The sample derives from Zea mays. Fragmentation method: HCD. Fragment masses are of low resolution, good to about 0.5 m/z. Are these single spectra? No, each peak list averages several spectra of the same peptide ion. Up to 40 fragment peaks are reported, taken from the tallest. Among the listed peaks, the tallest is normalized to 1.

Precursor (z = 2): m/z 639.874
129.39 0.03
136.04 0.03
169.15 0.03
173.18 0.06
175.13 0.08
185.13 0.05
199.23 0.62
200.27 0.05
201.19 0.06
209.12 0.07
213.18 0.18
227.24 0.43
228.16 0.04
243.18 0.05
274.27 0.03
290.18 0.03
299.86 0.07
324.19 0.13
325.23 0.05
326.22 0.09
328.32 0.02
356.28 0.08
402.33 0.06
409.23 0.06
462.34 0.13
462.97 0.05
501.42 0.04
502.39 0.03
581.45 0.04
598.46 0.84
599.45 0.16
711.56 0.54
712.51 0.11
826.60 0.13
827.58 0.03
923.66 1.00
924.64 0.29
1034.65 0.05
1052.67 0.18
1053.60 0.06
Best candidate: LLEPDLPVQVR
How sure: firm, 99%
Bond coverage: 9 of 10; Residues whose order the peaks leave open: none
Fragment annotation: y1 = 175.13 | a2 = 199.23 | b2-H2O = 209.12 | b2 = 227.24 | y2 = 274.27 | y5^2+ = 299.86 | a3 = 328.32 | b3 = 356.28 | y3 = 402.33 | y8^2+ = 462.34 | y4 = 501.42 | y5-NH3 = 581.45 | y5 = 598.46 | y5 13C = 599.45 | y6 = 711.56 | y6 13C = 712.51 | y7 = 826.60 | y7 13C = 827.58 | y8 = 923.66 | y8 13C = 924.64 | y9-H2O = 1034.65 | y9 = 1052.67 | y9 13C = 1053.60